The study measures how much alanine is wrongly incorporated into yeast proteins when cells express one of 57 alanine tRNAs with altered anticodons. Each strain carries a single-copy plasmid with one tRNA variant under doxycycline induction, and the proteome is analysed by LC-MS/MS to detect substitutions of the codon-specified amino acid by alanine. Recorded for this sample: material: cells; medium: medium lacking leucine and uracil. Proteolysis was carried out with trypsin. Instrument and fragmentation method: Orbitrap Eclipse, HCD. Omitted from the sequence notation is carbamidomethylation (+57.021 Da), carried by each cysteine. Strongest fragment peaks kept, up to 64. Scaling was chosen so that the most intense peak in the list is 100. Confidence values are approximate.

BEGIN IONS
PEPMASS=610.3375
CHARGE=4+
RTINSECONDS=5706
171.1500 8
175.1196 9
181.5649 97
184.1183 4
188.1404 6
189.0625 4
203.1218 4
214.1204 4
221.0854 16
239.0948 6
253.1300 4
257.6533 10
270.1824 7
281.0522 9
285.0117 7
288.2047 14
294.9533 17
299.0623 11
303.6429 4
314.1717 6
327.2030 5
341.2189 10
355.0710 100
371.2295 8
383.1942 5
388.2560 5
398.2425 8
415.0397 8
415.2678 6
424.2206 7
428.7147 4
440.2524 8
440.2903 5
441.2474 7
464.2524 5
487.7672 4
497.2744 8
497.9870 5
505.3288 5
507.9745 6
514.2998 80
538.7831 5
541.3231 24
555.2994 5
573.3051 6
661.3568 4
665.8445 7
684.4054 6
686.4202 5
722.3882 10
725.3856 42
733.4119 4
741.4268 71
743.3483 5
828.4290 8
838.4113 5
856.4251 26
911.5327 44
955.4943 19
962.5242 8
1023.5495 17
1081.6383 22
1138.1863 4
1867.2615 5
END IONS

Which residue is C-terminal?
Arginine (R)

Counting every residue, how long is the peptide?
It contains 22 residues.

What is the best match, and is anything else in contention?
LPAASLGDMVMATVK[Acetyl]K[Acetyl]GK[Acetyl]PELR, probability 0.90

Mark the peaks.
514.2998 -> y_4, 741.4268 -> y_6, 911.5327 -> y_7, 725.3856 -> b_8, 856.4251 -> b_9, 541.3231 -> y_8²⁺, 1081.6383 -> y_8, 955.4943 -> b_10, 288.2047 -> y_2, 341.2189 -> K[Acetyl]K[Acetyl] internal, 257.6533 -> y_4²⁺, 175.1196 -> y_1, 440.2524 -> b_5, 828.4290 -> a_9, 371.2295 -> TVK[Acetyl] internal, 497.2744 -> y_4-NH3, 398.2425 -> K[Acetyl]K[Acetyl]G internal, 270.1824 -> VK[Acetyl] internal, 684.4054 -> y_5, 838.4113 -> b_9-H2O, 440.2903 -> VK[Acetyl]K[Acetyl] internal, 733.4119 -> y_12-H2O²⁺

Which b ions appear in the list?
b5, b8, b9 and b10.

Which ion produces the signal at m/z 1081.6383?
What appears at m/z 1081.6383 is y_8, namely the last 8 residues (KKGKPELR), charge 1+.